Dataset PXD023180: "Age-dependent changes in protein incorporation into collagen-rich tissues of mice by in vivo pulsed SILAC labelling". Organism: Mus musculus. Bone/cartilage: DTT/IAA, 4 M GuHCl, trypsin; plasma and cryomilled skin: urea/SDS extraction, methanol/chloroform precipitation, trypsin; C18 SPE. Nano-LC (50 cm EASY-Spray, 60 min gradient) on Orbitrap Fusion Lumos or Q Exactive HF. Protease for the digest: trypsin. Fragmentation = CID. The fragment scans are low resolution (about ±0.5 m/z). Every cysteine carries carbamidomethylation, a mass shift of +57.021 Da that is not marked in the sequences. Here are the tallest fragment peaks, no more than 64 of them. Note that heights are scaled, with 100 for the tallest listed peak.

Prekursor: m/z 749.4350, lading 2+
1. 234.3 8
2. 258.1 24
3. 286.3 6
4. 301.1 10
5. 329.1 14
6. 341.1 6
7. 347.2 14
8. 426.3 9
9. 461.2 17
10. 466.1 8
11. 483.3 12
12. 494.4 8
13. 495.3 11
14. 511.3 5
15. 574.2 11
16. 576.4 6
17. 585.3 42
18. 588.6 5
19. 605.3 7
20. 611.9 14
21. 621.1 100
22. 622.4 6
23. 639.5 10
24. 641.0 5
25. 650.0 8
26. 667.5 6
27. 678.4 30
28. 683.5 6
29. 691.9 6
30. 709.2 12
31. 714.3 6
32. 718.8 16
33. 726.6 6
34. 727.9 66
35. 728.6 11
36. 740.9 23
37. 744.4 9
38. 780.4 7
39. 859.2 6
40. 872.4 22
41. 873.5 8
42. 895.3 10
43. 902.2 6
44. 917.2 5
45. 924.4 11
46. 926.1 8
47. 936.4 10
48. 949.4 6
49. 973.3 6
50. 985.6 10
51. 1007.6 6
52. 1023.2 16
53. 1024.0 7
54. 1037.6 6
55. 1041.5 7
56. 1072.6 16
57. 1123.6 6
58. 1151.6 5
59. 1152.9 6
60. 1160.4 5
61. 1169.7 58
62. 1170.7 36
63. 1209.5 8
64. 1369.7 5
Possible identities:
1. [+43.0058]-VDAPSLKGLINLSK (85%)
2. another sequence or form (15%)
Modifications: carbamylation on the N-terminus
Molecular formula: C66H116N18O21
Calculated mass: 1496.8562 Da
Source protein: Decorin (Dcn, P28654)
Location: 231-244
Species: Mus musculus
Measured neutral mass: 1496.855 Da
Residues whose order the peaks leave open: G8-L9, S13-K14
Labelled peaks:
* 234.3 = y2
* 258.1 = b2
* 301.1 = a3
* 329.1 = b3
* 347.2 = y3
* 426.3 = b4
* 461.2 = y4
* 495.3 = b5-H2O
* 574.2 = y5
* 585.3 = y11(2+)
* 611.9 = y12-H2O(2+)
* 621.1 = y12(2+)
* 678.4 = y13(2+)
* 744.4 = y7
* 872.4 = y8
* 873.5 = y8 isotope
* 924.4 = b9
* 985.6 = y9
* 1037.6 = b10
* 1072.6 = y10
* 1123.6 = a11
* 1151.6 = b11
* 1169.7 = y11
* 1170.7 = y11 isotope